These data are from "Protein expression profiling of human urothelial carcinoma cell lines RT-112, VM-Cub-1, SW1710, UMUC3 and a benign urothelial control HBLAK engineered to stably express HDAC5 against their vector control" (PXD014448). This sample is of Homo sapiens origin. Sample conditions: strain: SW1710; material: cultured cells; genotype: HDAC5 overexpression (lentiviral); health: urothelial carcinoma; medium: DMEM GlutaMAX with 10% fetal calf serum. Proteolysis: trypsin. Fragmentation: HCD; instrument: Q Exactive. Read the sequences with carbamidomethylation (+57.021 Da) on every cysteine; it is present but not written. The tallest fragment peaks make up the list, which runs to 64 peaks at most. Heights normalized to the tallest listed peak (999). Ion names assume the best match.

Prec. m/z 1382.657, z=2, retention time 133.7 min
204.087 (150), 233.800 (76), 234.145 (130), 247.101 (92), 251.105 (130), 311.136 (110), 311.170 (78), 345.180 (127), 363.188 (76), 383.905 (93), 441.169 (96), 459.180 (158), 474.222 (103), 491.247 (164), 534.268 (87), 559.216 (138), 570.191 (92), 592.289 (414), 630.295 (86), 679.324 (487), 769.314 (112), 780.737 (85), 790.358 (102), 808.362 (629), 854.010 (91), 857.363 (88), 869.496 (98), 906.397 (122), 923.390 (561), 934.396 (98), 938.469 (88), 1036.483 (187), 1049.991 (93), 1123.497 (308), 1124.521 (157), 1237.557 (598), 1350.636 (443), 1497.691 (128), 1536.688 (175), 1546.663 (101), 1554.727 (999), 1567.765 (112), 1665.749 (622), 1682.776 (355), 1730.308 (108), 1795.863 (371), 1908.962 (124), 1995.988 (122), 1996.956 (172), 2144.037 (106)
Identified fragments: 234.145 -> y2 +SK; 363.188 -> y3 +E; 491.247 -> y4 +Q; 592.289 -> y5 +T; 679.324 -> y6 +S; 808.362 -> y7 +E; 923.390 -> y8 +D; 1036.483 -> y9 +L; 1123.497 -> y10 +S; 1237.557 -> y11 +N; 1350.636 -> y12 +I; 1497.691 -> y13 +F; 1554.727 -> y14 +G; 1682.776 -> y15 +Q; 1795.863 -> y16 +L; 1908.962 -> y17 +L; 1995.988 -> y18 +S; 459.180 -> b5; 769.314 -> b7 +YF; 345.180 -> y3-H2O; 474.222 -> y4-NH3; 790.358 -> y7-H2O; 1536.688 -> y14-H2O; 1665.749 -> y15-NH3; 441.169 -> b5-H2O; 251.105 -> internal SY; 311.136 -> internal YF
ID: NAADSYFSLLQGFINSLDESTQESK 99%
Modified residues: none
Molecular formula: C120H182N30O45
Monoisotopic mass: 2763.2875 Da
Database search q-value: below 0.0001
Protein: BRO1 domain-containing protein BROX (BROX, Q5VW32)
Organism: Homo sapiens
Observed mass: 2763.299 Da
Stretches of unproven order: N1-S5, Y6-F7, S24-K25